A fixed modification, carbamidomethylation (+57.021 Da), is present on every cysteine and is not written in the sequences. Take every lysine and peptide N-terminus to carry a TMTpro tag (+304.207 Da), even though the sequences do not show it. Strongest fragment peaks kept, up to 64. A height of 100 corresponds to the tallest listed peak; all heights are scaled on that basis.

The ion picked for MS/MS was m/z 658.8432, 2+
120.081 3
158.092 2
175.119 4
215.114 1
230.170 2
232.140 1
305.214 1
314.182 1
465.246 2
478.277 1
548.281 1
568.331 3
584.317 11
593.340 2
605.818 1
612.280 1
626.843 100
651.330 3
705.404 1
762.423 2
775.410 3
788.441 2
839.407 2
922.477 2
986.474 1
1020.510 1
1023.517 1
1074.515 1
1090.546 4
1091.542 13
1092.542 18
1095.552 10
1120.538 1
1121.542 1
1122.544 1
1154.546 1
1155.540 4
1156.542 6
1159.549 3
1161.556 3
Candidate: CM(+15.99)VQFVGR
Conf.: 90%
Mods: oxidation on M2; Chemical formula: C50[13C]7H94N14[15N]2O15S2; Monoisotopic mass: 1315.6702 Da; Error: +1.3 ppm; Explained intensity: 58%; Cleavages seen: 6 of 7; Protein: Mitochondrial carrier homolog 1 (Mtch1, Q791T5); Species: Mus musculus; Residues the ladder does not order: V3-Q4
Fragment assignments: 175.119 y1, 232.140 y2, 478.277 y4, 705.404 y6, 465.246 b1, 612.280 b2, 839.407 b4, 986.474 b5, 158.092 y1-NH3, 215.114 y2-NH3, 314.182 y3-NH3, 788.441 y7-CH4SO, 548.281 b2-CH4SO, 775.410 b4-CH4SO, 922.477 b5-CH4SO, 626.843 parent-CH4SO^2, 120.081 imm(F), 305.214 whole tag

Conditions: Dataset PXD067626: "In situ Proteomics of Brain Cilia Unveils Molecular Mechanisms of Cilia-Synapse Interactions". The biological material was derived from Mus musculus. The sample was digested using trypsin. Peptide fragmentation: HCD.